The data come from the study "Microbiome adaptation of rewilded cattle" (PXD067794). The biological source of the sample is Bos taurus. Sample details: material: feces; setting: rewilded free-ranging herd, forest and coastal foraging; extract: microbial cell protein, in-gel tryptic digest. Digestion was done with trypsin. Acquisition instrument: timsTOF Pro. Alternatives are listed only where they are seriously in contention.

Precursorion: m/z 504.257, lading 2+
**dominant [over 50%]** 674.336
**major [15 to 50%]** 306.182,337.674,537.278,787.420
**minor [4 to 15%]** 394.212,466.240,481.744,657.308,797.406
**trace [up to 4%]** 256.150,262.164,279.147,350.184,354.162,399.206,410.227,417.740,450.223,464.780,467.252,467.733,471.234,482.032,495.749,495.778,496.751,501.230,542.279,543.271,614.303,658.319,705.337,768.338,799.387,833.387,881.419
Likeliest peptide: [Carbamidomethyl]-YIHAYQR, 85%
Modifications: carbamidomethylation on the N-terminus
Elemental formula: C46H66N14O12
Theoretical neutral mass: 1006.4985 Da
Backbone bonds with an ion: 6 of 6
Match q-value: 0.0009
Source protein: Regenerating islet-derived family, member 4 (REG4, Q3ZCG9)
Protein positions: 82-88
Species: Bos taurus
Neutral mass: 1006.499 Da
Order taken from the database: none
Interpreted peaks:
  466.240 y3
  537.278 y4
  674.336 y5
  337.674 y5(2+)
  787.420 y6
  394.212 y6(2+)
  471.234 b3
  542.279 b4
  705.337 b5
  833.387 b6
  657.308 y5-NH3
  306.182 a2
  495.749 precursor-NH3(2+)